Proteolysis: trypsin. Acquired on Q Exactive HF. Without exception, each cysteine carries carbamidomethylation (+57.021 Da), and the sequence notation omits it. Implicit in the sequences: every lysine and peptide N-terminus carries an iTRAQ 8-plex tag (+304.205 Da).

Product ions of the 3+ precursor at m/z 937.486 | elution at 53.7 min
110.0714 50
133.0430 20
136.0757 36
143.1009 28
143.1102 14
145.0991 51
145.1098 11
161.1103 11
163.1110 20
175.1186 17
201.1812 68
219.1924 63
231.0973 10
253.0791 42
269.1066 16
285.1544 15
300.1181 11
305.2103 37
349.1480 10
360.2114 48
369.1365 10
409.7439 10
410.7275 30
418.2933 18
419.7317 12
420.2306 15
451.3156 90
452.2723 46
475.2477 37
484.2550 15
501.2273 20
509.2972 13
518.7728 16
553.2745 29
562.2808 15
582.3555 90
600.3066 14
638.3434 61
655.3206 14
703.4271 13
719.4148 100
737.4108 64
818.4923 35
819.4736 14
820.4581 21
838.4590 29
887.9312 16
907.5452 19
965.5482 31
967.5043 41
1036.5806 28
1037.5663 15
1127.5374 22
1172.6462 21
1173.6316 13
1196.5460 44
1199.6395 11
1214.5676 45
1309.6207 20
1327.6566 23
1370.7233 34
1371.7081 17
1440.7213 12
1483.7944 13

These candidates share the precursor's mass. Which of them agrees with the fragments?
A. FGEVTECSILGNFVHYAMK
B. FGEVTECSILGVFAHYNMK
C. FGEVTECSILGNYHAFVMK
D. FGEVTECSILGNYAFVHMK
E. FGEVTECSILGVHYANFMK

Option: D; peptide: FGEVTECSILGNYAFVHMK. A count of matched b and y ions gives 15 for A, 14 for B, 16 for C, 21 for D and 14 for E.

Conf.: 99%
Annotated peaks: 110.07 immonium H, 133.04 immonium C(cam), 136.08 immonium Y, 231.10 int. TE, 269.11 int. HM, 285.15 int. LGN, 305.21 tag ion, 349.15 int. NYA, 360.21 y3(2+), 409.74 y4(2+), 451.32 y1, 452.27 b1, 509.30 b2, 582.36 y2, 638.34 b3, 719.41 y3, 737.41 b4, 818.49 y4, 820.46 b5-H2O, 838.46 b5, 965.55 y5, 967.50 b6, 1036.58 y6, 1127.54 b7, 1196.55 b8-H2O, 1199.64 y7, 1214.57 b8, 1309.62 b9-H2O, 1327.66 b9, 1370.72 y9, 1440.72 b10, 1483.79 y10